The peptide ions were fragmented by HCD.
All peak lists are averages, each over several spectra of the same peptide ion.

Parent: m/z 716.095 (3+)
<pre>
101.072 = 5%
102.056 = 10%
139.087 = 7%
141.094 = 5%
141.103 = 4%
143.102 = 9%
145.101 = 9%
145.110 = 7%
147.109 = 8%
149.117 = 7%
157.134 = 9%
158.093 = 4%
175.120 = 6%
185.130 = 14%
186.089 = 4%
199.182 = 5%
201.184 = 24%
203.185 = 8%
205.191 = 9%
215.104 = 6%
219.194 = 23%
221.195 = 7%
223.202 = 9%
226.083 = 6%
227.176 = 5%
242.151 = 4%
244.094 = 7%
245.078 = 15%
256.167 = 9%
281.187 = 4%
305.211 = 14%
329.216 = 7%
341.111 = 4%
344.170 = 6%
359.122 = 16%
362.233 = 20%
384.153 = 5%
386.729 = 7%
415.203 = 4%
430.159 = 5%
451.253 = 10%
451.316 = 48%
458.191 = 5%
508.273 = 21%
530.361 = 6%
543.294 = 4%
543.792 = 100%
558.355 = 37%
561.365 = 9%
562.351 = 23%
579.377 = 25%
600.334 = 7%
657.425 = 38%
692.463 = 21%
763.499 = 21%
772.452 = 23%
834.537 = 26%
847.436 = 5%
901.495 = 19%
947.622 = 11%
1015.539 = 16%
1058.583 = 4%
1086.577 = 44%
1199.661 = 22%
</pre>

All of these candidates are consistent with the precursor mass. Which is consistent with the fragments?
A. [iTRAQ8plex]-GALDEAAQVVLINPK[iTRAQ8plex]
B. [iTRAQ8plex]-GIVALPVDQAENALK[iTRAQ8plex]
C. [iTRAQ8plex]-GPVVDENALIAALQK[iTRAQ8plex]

Which one? C, [iTRAQ8plex]-GPVVDENALIAALQK[iTRAQ8plex]. Per candidate, the matched b and y ions number 2 for A, 2 for B and 14 for C.

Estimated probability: 0.99
Explained peaks: {"immonium Q": 101.072, "immonium E": 102.056, "internal AL-CO": 157.134, "internal NA-CO": 158.093, "internal AL": 185.130, "internal NA": 186.089, "internal LI-CO": 199.182, "internal VD": 215.104, "internal EN-H2O": 226.083, "internal LI": 227.176, "internal LQ": 242.151, "internal EN": 244.094, "internal DE": 245.078, "internal IAA": 256.167, "cleaved tag": 305.211, "internal DEN-H2O": 341.111, "internal DEN": 359.122, "b1+": 362.233, "internal DENA": 430.159, "y1+": 451.316, "internal VDEN": 458.191, "a3+": 530.361, "b3+": 558.355, "y2-H2O+": 561.365, "y2-NH3+": 562.351, "y2+": 579.377, "b4+": 657.425, "y3+": 692.463, "y4+": 763.499, "b5+": 772.452, "y5+": 834.537, "b6+": 901.495, "y6+": 947.622, "b7+": 1015.539, "a8+": 1058.583, "b8+": 1086.577, "b9+": 1199.661}